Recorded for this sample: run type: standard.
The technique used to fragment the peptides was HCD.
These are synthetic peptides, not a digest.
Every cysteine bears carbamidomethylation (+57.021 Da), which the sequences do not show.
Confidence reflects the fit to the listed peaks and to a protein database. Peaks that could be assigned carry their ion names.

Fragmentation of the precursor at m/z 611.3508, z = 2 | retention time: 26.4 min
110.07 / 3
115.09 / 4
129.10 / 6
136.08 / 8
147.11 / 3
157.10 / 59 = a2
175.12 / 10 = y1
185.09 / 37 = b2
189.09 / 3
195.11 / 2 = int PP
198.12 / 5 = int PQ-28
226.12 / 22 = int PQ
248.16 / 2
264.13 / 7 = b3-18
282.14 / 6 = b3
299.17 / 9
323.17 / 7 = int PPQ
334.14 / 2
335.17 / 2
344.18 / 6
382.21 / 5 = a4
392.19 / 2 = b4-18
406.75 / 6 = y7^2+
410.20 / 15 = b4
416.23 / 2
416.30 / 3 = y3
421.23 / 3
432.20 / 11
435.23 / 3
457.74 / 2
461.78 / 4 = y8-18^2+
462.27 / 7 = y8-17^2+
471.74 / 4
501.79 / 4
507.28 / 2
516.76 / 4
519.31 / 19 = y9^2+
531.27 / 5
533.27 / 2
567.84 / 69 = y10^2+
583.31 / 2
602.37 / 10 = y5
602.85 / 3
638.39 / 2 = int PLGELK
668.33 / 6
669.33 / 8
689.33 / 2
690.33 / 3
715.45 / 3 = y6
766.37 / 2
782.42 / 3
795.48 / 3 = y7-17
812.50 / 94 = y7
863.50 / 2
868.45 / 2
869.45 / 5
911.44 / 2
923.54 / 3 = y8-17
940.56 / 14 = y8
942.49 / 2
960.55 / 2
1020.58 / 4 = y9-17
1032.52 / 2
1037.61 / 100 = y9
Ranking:
  SPPQPLGELKR [99%]
Chemical formula: C54H92N16O16 | Calculated mass: 1220.6877 Da | Share of listed intensity explained: 79% | Bond coverage: 8 of 10 | Neutral mass: 1220.687 Da | Residues whose order the peaks leave open: G7-E8, L9-K10